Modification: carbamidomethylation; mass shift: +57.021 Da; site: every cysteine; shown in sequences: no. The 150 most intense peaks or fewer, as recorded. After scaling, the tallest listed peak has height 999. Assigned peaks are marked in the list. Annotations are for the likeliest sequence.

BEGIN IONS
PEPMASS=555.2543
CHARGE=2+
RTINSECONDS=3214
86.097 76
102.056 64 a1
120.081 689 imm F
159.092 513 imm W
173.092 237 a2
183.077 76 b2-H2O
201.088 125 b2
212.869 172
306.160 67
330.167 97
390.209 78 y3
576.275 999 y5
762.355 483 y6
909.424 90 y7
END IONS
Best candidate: EAFWGEQSR (high, 99%)
PTMs: none | Theoretical neutral mass: 1108.4938 Da | Bonds covered: 4 of 8 | Order not fixed by the main ion series: E1-A2, G5-E6, Q7-R9

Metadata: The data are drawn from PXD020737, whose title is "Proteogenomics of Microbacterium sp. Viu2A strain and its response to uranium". The sample under study is from Microbacterium sp. Sample details: strain: Viu2A. Digestion protease: trypsin. Source instrument: Q Exactive HF.